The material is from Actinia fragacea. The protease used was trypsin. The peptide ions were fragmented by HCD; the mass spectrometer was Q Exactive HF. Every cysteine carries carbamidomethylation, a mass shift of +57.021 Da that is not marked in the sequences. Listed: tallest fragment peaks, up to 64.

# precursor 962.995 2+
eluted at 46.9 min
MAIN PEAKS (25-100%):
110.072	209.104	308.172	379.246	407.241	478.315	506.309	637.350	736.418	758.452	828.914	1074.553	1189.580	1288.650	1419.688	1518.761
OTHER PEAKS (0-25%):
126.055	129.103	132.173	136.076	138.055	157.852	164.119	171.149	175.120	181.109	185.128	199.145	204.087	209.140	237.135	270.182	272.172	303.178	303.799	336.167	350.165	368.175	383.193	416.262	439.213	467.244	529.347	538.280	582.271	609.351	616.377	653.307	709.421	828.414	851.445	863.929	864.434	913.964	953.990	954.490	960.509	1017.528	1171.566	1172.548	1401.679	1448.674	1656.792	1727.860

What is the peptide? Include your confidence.
VVAHVMVN[Deamidated]GGSDAASLLQR [0.90]

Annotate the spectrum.
1419.688 y14
1189.580 y12
407.241 b4
506.309 b5
1074.553 y11
1288.650 y13
379.246 a4
110.072 imm(H)
1518.761 y15
637.350 b6
308.172 internal VAH
758.452 y7
828.914 y16 2+ isotope
209.104 internal AH
736.418 b7
478.315 a5
828.414 y16 2+
237.135 internal HV
864.434 y17 2+ isotope
175.120 y1
851.445 b8
954.490 precursor-NH3 2+
209.140 internal HV-CO
863.929 y17 2+
1017.528 y10
181.109 internal AH-CO
439.213 internal AHVM
1172.548 y12-NH3
303.178 y2
199.145 b2
960.509 y9
609.351 a6
467.244 internal HVMV
1171.566 y12-H2O
171.149 a2
616.377 y5
529.347 y4
368.175 internal HVM
1401.679 y14-H2O
953.990 precursor-H2O 2+
416.262 y3
270.182 b3

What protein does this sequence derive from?
Basic proline-rich protein-like (LOC116304569, A0A6P8IVP7, Actinia tenebrosa), residues 262 to 280.